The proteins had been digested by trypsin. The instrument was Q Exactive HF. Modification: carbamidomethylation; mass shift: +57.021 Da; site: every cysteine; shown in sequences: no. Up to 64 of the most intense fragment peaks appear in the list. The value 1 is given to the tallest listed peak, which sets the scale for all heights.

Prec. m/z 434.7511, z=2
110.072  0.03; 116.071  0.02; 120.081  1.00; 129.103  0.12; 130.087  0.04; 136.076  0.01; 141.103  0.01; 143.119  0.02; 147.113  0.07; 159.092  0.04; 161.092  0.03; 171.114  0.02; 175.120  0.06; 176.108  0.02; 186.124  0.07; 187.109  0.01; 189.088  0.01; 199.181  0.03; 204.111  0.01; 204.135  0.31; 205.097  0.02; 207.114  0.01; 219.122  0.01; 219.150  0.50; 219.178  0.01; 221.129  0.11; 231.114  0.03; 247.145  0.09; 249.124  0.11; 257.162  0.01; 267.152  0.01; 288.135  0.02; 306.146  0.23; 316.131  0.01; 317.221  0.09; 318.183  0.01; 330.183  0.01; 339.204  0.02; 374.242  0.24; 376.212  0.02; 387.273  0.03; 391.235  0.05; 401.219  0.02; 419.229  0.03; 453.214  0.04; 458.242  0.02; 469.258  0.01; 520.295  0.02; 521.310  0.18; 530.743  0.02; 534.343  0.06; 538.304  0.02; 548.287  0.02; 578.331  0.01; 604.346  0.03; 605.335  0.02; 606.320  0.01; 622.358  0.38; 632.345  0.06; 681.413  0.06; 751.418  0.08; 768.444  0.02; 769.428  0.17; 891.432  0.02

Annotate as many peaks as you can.
147.113 y1 +K | 204.135 y2 +G | 317.221 y3 +L | 374.242 y4 +G | 521.310 y5 +F | 622.358 y6 +T | 769.428 y7 +F | 247.145 b2 +VF | 129.103 y1-18 | 130.087 y1-17 | 186.124 y2-18 | 187.109 y2-17 | 604.346 y6-18 | 605.335 y6-17 | 751.418 y7-18 | 376.212 y7-18(2+) | 330.183 b3-18 | 219.150 a2 | 143.119 int. GL-28 | 171.114 int. GL | 205.097 int. FG | 221.129 int. FT-28 | 231.114 int. FT-18 | 249.124 int. FT | 288.135 int. TFG-18 | 306.146 int. TFG | 318.183 int. FGL | 419.229 int. TFGL | 453.214 int. FTFG | 120.081 F immonium

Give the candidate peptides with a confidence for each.
VFTFGLGK, probability 0.99

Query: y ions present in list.
y1, y2, y3, y4, y5, y6 and y7.

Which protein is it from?
Beta/gamma crystallin domain-containing protein 1 (CRYBG1, Q9Y4K1), residues 1156 to 1163.

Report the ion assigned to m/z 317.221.
m/z 317.221 represents y3, namely the last 3 residues (LGK), charge 1+.